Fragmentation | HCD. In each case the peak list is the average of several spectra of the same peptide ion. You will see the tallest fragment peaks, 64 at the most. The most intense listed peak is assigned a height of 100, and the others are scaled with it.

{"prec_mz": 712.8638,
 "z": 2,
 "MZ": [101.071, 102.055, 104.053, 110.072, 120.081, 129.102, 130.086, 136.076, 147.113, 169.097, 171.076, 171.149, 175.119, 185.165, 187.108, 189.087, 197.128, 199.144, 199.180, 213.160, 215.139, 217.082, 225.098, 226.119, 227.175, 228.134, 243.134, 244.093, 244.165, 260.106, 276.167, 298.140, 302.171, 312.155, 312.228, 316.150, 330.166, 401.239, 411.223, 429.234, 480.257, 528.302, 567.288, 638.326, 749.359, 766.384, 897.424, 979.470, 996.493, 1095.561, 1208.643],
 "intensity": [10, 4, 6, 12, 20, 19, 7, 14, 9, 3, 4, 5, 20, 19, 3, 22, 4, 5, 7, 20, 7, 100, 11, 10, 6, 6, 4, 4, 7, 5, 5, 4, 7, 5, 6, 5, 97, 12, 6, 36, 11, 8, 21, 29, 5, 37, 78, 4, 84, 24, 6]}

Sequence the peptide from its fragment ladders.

For the precursor at m/z 712.8638 in charge state 2+, the neutral mass is 1423.713 Da.

y-ion ladder, read starting at the C-terminus, from H2O plus a proton (19.018):
y1 175.119: +156.101 = R
y2 276.167: +101.048 = T
y4 480.257: +204.090 = maybe F + G; order not shown
y5 567.288: +87.031 = S
y6 638.326: +71.038 = A
y7 766.384: +128.058 = Q
y8 897.424: +131.040 = M
y9 996.493: +99.069 = V
y10 1095.561: +99.068 = V
y11 1208.643: +113.082 = L/I
Last y ion to MH+: 216.08 = maybe C + L/I, or D + T, or E + S; order not shown

Here is the b series, read from the N-terminus and starting from a proton (1.007):
b2 217.082: +216.075 = maybe C + L/I, or D + T, or E + S; order not shown
b3 330.166: +113.084 = L/I
b4 429.234: +99.068 = V
b5 528.302: +99.068 = V

These steps get as far as [216.075 Da]LVVMQAS[204.090 Da]TR, leaving the gaps open. I and L are not distinguished.

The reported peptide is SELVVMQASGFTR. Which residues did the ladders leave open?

216.075: SE, 216.075 by calculation
204.090: GF, 204.090 by calculation
Its calculated mass is 1423.713 Da, and the precursor gives 1423.713.

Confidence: confident, 99%
Peak identities:
  175.12 y1
  276.17 y2
  480.26 y4
  567.29 y5
  638.33 y6
  766.38 y7
  897.42 y8
  996.49 y9
  1095.56 y10
  1208.64 y11
  217.08 b2
  330.17 b3
  429.23 b4
  528.30 b5
  749.36 y7-NH3
  979.47 y9-NH3
  312.16 b3-H2O
  411.22 b4-H2O
  189.09 a2
  302.17 a3
  401.24 a4
  171.15 internal VV-CO
  185.17 internal LV-CO
  199.14 internal VV
  213.16 internal LV
  215.14 internal EL-CO
  243.13 internal EL
  260.11 internal MQ
  312.23 internal LVV
  101.07 immonium Q
  102.06 immonium E
  104.05 immonium M
  120.08 immonium F